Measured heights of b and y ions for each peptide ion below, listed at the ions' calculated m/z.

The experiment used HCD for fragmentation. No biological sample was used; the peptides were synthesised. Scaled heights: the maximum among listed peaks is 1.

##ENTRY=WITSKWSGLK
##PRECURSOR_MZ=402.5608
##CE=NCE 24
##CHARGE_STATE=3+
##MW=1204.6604
453.756, 1.00 <y8++>
510.298, 0.68 <y9++>
590.330, 0.29 <y5+>
404.250, 0.22 <y4+>
403.232, 0.20 <y7++>
805.457, 0.13 <y7+>
147.113, 0.12 <y1+>
300.171, 0.08 <b2+>
718.425, 0.08 <y6+>
317.218, 0.06 <y3+>
359.716, 0.06 <y6++>
906.504, 0.06 <y8+>
295.668, 0.03 <y5++>
260.197, 0.02 <y2+>
530.285, 0.02 <b9++>
END

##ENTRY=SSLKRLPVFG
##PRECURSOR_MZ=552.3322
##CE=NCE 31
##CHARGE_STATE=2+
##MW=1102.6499
441.282, 1.00 <b8++>
514.816, 0.68 <b9++>
223.108, 0.63 <y2+>
881.557, 0.45 <b8+>
816.509, 0.31 <y7+>
685.436, 0.23 <b6+>
465.300, 0.19 <y8++>
688.414, 0.17 <y6+>
508.816, 0.16 <y9++>
419.229, 0.15 <y4+>
572.352, 0.15 <b5+>
175.071, 0.10 <b2+>
929.593, 0.10 <y8+>
408.758, 0.09 <y7++>
391.748, 0.08 <b7++>
343.221, 0.06 <b6++>
532.313, 0.05 <y5+>
288.155, 0.02 <b3+>
782.488, 0.02 <b7+>
END

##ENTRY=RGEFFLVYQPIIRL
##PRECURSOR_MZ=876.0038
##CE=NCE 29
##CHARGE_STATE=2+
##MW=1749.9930
810.456, 1.00 <b13++>
1140.584, 0.68 <b9+>
849.462, 0.42 <b7+>
343.172, 0.41 <b3+>
902.546, 0.25 <y7+>
1408.835, 0.23 <y11+>
611.424, 0.19 <y5+>
1350.720, 0.19 <b11+>
750.393, 0.16 <b6+>
1001.614, 0.16 <y8+>
1012.525, 0.16 <b8+>
1594.899, 0.16 <y13+>
570.795, 0.14 <b9++>
619.322, 0.14 <b10++>
1114.698, 0.13 <y9+>
288.203, 0.12 <y2+>
506.766, 0.10 <b8++>
739.482, 0.10 <y6+>
490.241, 0.09 <b4+>
1261.767, 0.09 <y10+>
637.309, 0.07 <b5+>
1463.805, 0.07 <b12+>
401.287, 0.06 <y3+>
675.864, 0.05 <b11++>
1537.878, 0.05 <y12+>
214.130, 0.04 <b2+>
425.235, 0.04 <b7++>
132.102, 0.02 <y1+>
732.406, 0.02 <b12++>
END

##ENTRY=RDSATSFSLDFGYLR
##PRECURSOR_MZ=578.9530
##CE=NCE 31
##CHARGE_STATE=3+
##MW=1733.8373
770.383, 1.00 <y6+>
655.356, 0.76 <y5+>
508.288, 0.65 <y4+>
618.284, 0.54 <b6+>
765.353, 0.40 <b7+>
852.385, 0.38 <b8+>
970.499, 0.30 <y8+>
883.467, 0.28 <y7+>
1080.496, 0.21 <b10+>
531.252, 0.19 <b5+>
426.696, 0.12 <b8++>
451.266, 0.11 <y3+>
175.119, 0.09 <y1+>
430.204, 0.08 <b4+>
288.203, 0.07 <y2+>
328.182, 0.05 <y5++>
965.469, 0.04 <b9+>
1117.568, 0.02 <y9+>
272.135, 0.01 <b2+>
359.167, 0.01 <b3+>
383.180, 0.01 <b7++>
442.237, 0.01 <y7++>
540.751, 0.01 <b10++>
END

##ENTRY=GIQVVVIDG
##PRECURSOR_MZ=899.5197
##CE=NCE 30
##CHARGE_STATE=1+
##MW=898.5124
299.171, 1.00 <b3+>
398.240, 0.86 <b4+>
497.308, 0.66 <b5+>
596.377, 0.27 <b6+>
171.113, 0.10 <b2+>
304.150, 0.06 <y3+>
709.461, 0.03 <b7+>
END

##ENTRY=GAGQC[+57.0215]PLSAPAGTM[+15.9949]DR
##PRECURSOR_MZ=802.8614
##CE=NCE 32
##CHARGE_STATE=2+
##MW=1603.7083
1131.546, 1.00 <y11+>
763.340, 0.85 <y7+>
921.409, 0.41 <y9+>
834.377, 0.29 <y8+>
186.087, 0.25 <b3+>
314.146, 0.20 <b4+>
474.177, 0.20 <b5+>
1291.577, 0.18 <y12+>
646.292, 0.12 <y12++>
129.066, 0.11 <b2+>
175.119, 0.10 <y1+>
595.250, 0.09 <y5+>
1034.494, 0.09 <y10+>
566.277, 0.07 <y11++>
666.288, 0.06 <y6+>
684.313, 0.05 <b7+>
842.383, 0.05 <b9+>
437.181, 0.04 <y3+>
538.229, 0.03 <y4+>
290.146, 0.02 <y2+>
571.229, 0.01 <b6+>
END

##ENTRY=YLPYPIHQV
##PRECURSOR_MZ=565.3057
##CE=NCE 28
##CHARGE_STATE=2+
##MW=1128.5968
593.341, 1.00 <y5+>
427.232, 0.72 <y7++>
853.457, 0.72 <y7+>
383.204, 0.19 <y3+>
277.155, 0.18 <b2+>
756.404, 0.14 <y6+>
297.174, 0.04 <y5++>
246.145, 0.03 <y2+>
378.706, 0.02 <y6++>
483.774, 0.02 <y8++>
496.288, 0.02 <y4+>
374.207, 0.01 <b3+>
END

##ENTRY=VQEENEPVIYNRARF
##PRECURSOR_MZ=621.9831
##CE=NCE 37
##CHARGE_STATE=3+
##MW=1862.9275
818.908, 1.00 <y13++>
568.322, 0.98 <y9++>
754.386, 0.44 <y12++>
166.086, 0.34 <y1+>
689.865, 0.28 <y11++>
228.134, 0.26 <b2+>
632.844, 0.16 <y10++>
882.937, 0.15 <y14++>
736.362, 0.14 <b12++>
470.262, 0.10 <y7++>
519.796, 0.08 <y8++>
1135.637, 0.08 <y9+>
357.177, 0.06 <b3+>
393.224, 0.05 <y3+>
END

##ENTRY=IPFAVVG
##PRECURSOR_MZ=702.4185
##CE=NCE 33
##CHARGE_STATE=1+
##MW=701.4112
429.250, 1.00 <b4+>
528.318, 0.86 <b5+>
358.213, 0.31 <b3+>
211.144, 0.30 <b2+>
627.386, 0.23 <b6+>
589.334, 0.19 <y6+>
175.108, 0.07 <y2+>
END

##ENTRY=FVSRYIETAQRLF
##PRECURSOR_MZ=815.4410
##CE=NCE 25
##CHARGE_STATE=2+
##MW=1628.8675
741.907, 1.00 <y12++>
676.359, 0.96 <b11++>
732.902, 0.80 <b12++>
735.415, 0.72 <y6+>
895.467, 0.52 <b7+>
490.277, 0.22 <b4+>
864.457, 0.18 <y7+>
247.144, 0.17 <b2+>
977.541, 0.17 <y8+>
1140.605, 0.17 <y9+>
996.515, 0.10 <b8+>
166.086, 0.09 <y1+>
634.367, 0.09 <y5+>
279.170, 0.08 <y2+>
END

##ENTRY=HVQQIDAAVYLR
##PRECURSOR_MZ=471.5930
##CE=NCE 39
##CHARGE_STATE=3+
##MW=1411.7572
493.252, 1.00 <b4+>
451.266, 0.95 <y3+>
550.335, 0.75 <y4+>
175.119, 0.63 <y1+>
237.135, 0.61 <b2+>
621.372, 0.51 <y5+>
692.409, 0.50 <y6+>
807.436, 0.47 <y7+>
365.193, 0.30 <b3+>
721.363, 0.28 <b6+>
288.203, 0.24 <y2+>
792.400, 0.12 <b7+>
606.336, 0.10 <b5+>
247.130, 0.06 <b4++>
863.437, 0.05 <b8+>
303.672, 0.03 <b5++>
361.185, 0.03 <b6++>
275.671, 0.02 <y4++>
920.520, 0.02 <y8+>
183.100, 0.01 <b3++>
END